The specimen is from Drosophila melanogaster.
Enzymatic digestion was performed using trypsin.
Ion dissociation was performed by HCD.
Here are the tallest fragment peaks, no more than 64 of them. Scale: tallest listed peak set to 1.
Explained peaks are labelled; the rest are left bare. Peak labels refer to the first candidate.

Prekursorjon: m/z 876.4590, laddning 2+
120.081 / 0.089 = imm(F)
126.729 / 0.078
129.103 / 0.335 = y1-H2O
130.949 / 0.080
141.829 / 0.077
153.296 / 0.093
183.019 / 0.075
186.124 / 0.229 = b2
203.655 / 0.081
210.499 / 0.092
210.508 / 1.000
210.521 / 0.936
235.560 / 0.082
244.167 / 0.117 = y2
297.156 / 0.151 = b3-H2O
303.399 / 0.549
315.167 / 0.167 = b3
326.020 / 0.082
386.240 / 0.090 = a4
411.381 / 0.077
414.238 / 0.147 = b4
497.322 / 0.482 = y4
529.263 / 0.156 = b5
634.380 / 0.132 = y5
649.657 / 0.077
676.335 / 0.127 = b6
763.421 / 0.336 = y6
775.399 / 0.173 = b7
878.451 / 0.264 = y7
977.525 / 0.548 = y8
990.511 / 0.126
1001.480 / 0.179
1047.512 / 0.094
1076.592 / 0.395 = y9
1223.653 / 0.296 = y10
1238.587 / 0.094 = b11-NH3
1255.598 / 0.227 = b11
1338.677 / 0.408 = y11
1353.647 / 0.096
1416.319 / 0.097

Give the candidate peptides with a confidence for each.
GKEVDFVVDEHPRPK - 0.99